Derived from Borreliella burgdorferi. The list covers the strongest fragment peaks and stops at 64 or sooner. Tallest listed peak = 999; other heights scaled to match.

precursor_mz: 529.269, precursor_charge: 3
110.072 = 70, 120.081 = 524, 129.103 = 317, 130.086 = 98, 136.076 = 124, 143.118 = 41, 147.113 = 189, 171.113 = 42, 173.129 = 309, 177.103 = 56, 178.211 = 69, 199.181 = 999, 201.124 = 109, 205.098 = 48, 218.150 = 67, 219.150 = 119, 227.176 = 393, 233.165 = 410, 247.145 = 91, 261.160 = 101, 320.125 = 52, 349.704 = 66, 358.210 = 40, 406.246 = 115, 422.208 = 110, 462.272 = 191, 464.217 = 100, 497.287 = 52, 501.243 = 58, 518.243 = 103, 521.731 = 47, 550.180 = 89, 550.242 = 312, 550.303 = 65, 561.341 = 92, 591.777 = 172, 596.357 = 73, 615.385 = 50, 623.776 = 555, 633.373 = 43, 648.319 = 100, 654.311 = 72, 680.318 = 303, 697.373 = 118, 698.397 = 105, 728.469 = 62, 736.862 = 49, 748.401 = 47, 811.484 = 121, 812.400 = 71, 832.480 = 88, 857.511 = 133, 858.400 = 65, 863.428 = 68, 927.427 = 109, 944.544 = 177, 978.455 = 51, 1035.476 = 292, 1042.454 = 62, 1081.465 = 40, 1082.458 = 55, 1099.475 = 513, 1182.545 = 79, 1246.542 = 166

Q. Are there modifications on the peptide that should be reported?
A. Yes; oxidation on M11.

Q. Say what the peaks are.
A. 147.11 y1+; 422.21 y3+; 550.30 y4+; 697.37 y5+; 812.40 y6+; 927.43 y7+; 464.22 y7++; 1042.45 y8+; 521.73 y8++; 1099.48 y9+; 550.24 y9++; 1246.54 y10+; 623.78 y10++; 680.32 y11++; 736.86 y12++; 227.18 b2+; 129.10 y1-H2O+; 130.09 y1-NH3+; 358.21 y3-CH4SO+; 633.37 y5-CH4SO+; 748.40 y6-CH4SO+; 863.43 y7-CH4SO+; 978.46 y8-CH4SO+; 1035.48 y9-CH4SO+; 1081.47 y9-H2O+; 1082.46 y9-NH3+; 518.24 y9-CH4SO++; 1182.55 y10-CH4SO+; 591.78 y10-CH4SO++; 648.32 y11-CH4SO++; 199.18 a2+; 177.10 internal-FG-CO; 205.10 internal-FG; 233.17 internal-LF-CO; 261.16 internal-LF; 320.13 internal-FGD; 120.08 F immonium

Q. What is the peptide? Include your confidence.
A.
1. IILFGDDDFKM(ox)QK 99%

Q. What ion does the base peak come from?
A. The ion a2+ gives the peak at m/z 199.181; it corresponds to the first 2 residues (II), charge 1+, minus CO.

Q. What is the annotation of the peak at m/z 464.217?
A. The identity of the m/z 464.217 peak is y7++: the last 7 residues (DDFKMQK), charge 2+.

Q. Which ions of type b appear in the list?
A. b2.

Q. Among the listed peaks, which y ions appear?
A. y1, y3, y4, y5, y6, y7, y8, y9, y10, y11 and y12.